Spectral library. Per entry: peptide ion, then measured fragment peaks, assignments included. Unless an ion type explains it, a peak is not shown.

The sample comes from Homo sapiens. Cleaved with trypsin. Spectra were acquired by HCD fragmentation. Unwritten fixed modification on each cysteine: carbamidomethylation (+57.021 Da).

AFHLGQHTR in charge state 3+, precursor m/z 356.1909
110.072 323 Imm-H
120.082 389 Imm-F
175.120 64 y1
186.089 14 int. GQ
191.119 593 a2
198.113 24 y3-18^2+
207.117 106 y3^2+
219.114 97 b2
223.156 142 int. HL-28
251.151 196 int. HL
257.141 18 int. FH-28
262.142 20 y4-18^2+
262.637 22 y4-17^2+
276.168 180 y2
283.489 806 y7^3+
285.136 114 int. FH
290.652 23 y5-18^2+
291.146 18 y5-17^2+
299.658 134 y5^2+
332.512 361 y8^3+
338.161 60 b3-18
347.196 43 y6-18^2+
350.187 133 precursor-18^3+
350.519 146 precursor-17^3+
395.217 18 y3-18
396.202 26 b7^2+
398.219 21 int. FHL
413.228 175 y3
415.725 65 y7-18^2+
416.221 117 y7-17^2+
424.730 999 y7^2+
436.232 32 int. HLGQ
469.260 25 b4
498.265 147 y8^2+
526.282 25 b5
541.290 28 y4
581.284 40 y5-17
598.309 365 y5
654.339 28 b6
694.371 23 y6-17
711.393 194 y6
Estimated probability: 99%

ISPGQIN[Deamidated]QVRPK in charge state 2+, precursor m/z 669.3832
147.114 19 y1
155.082 16 int. PG
173.129 23 a2
201.124 29 b2
244.167 93 y2
283.141 224 int. PGQ
396.227 37 int. PGQI
499.340 37 y4
511.254 116 int. PGQIN[Deamidated]
520.800 31 y9^2+
560.813 116 y10-17^2+
569.325 999 y10^2+
612.840 144 y11^2+
627.395 229 y5
742.428 294 y6
855.512 174 y7
1040.592 37 y9
1137.644 43 y10
Estimated probability: 95%

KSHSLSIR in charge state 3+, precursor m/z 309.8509
110.072 290 Imm-H
157.108 11 y1-18
158.093 79 y1-17
168.587 75 b3-17^2+
173.129 385 int. SL-28
175.119 401 y1
197.104 77 int. SH-28
198.123 10 b2-18
201.124 105 int. SL
207.088 69 int. SH-18
211.611 22 b4-18^2+
212.103 82 b4-17^2+
225.098 367 int. SH
244.664 10 y4^2+
271.176 42 y2-17
279.173 15 y5-18^2+
288.204 169 y2
294.120 92 int. SHS-18
304.175 17 precursor-17^3+
312.130 54 int. SHS
335.183 11 b3-18
336.165 79 b3-17
347.704 64 y6-18^2+
353.193 22 b3
356.709 14 y6^2+
357.222 41 y3-18
358.210 41 y3-17
375.235 999 y3
391.222 134 y7-18^2+
400.226 40 y7^2+
422.213 37 b4-18
423.197 73 b4-17
470.310 19 y4-18
488.321 307 y4
557.341 91 y5-18
575.352 356 y5
Estimated probability: 99%

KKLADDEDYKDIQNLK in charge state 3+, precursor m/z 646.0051
129.102 999 b2^2+
130.086 140 y1-17
136.075 193 Imm-Y
147.113 300 y1
157.133 53 int. LA-28
185.128 55 int. LA
200.139 52 int. NL-28
201.123 617 int. DI-28
228.133 36 int. NL
229.118 107 int. DI
240.170 70 b2-17
242.150 41 int. IQ
242.186 59 y2-18
243.108 38 int. QN
245.077 38 int. DE
257.197 133 b2
260.196 360 y2
292.164 39 int. YK
302.098 36 int. ADD
356.193 34 int. IQN
357.176 37 int. DIQ
357.212 51 y3-17
360.104 46 int. DDE
370.279 53 b3
374.239 138 y3
428.249 38 int. KLAD
429.754 110 y7^2+
441.320 34 b4
458.225 38 b8^2+
471.217 46 int. DIQN
475.129 42 int. DDED
485.270 90 y4-17
502.299 95 y4
511.286 143 y8^2+
615.381 162 y5
633.322 50 y10^2+
640.328 37 precursor-17^3+
661.313 44 b11^2+
671.372 62 b6
690.834 55 y11^2+
712.397 35 y6-18
730.408 388 y6
748.341 68 y12^2+
783.865 182 y13^2+
838.910 36 b14^2+
840.409 197 y14^2+
858.503 165 y7
898.413 35 b8-17
904.455 167 y15^2+
915.440 193 b8
1021.564 82 y8
1078.503 60 b9
1136.594 48 y9
Estimated probability: 99%